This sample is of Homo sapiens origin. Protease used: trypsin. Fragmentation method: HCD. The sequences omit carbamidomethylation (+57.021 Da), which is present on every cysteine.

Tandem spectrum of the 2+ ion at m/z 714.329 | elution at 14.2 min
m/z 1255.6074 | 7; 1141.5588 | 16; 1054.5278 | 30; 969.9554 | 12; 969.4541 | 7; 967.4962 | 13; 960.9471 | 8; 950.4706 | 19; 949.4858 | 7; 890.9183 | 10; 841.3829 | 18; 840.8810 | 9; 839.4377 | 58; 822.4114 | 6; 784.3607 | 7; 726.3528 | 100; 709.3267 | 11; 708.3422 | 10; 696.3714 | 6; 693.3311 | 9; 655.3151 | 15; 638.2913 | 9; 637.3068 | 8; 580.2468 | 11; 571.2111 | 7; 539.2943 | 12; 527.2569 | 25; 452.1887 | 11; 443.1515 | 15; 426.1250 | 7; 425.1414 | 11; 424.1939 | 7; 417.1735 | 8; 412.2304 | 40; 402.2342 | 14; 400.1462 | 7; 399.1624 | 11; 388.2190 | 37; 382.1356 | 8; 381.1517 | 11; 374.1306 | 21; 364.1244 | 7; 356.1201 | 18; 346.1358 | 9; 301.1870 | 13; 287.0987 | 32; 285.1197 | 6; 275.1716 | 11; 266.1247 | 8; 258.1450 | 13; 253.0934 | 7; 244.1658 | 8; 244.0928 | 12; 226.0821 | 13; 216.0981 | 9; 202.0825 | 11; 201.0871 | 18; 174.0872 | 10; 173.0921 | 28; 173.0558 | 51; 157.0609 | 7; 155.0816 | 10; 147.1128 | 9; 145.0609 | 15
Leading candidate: (+43.01)-ENSSQIAQDHQK
Reliability: secure
Molecular formula: C56H90N20O24 | Calculated mass: 1426.6437 Da | Neutral mass: 1426.643 Da | Residues whose order the peaks leave open: none
Fragment annotation:
m/z 1255.6074 | 7 = y11; 1141.5588 | 16 = y10; 1054.5278 | 30 = y9; 969.9554 | 12 = unknown; 969.4541 | 7 = unknown; 967.4962 | 13 = y8; 960.9471 | 8 = unknown; 950.4706 | 19 = y8-17; 949.4858 | 7 = y8-18; 890.9183 | 10 = unknown; 841.3829 | 18 = unknown; 840.8810 | 9 = unknown; 839.4377 | 58 = y7; 822.4114 | 6 = y7-17; 784.3607 | 7 = unknown; 726.3528 | 100 = y6; 709.3267 | 11 = y6-17; 708.3422 | 10 = y6-18; 696.3714 | 6 = unknown; 693.3311 | 9 = unknown; 655.3151 | 15 = y5; 638.2913 | 9 = y5-17; 637.3068 | 8 = y5-18; 580.2468 | 11 = unknown; 571.2111 | 7 = b5-18; 539.2943 | 12 = unknown; 527.2569 | 25 = y4; 452.1887 | 11 = int. AQDH; 443.1515 | 15 = b4-18; 426.1250 | 7 = unknown; 425.1414 | 11 = unknown; 424.1939 | 7 = unknown; 417.1735 | 8 = int. NSSQ; 412.2304 | 40 = y3; 402.2342 | 14 = unknown; 400.1462 | 7 = unknown; 399.1624 | 11 = unknown; 388.2190 | 37 = unknown; 382.1356 | 8 = unknown; 381.1517 | 11 = int. QDH; 374.1306 | 21 = b3; 364.1244 | 7 = unknown; 356.1201 | 18 = b3-18; 346.1358 | 9 = a3; 301.1870 | 13 = unknown; 287.0987 | 32 = b2; 285.1197 | 6 = unknown; 275.1716 | 11 = y2; 266.1247 | 8 = int. HQ; 258.1450 | 13 = y2-17; 253.0934 | 7 = int. DH; 244.1658 | 8 = unknown; 244.0928 | 12 = int. QD; 226.0821 | 13 = unknown; 216.0981 | 9 = int. SQ; 202.0825 | 11 = int. NS; 201.0871 | 18 = unknown; 174.0872 | 10 = int. NS-28; 173.0921 | 28 = unknown; 173.0558 | 51 = b1; 157.0609 | 7 = unknown; 155.0816 | 10 = unknown; 147.1128 | 9 = y1; 145.0609 | 15 = a1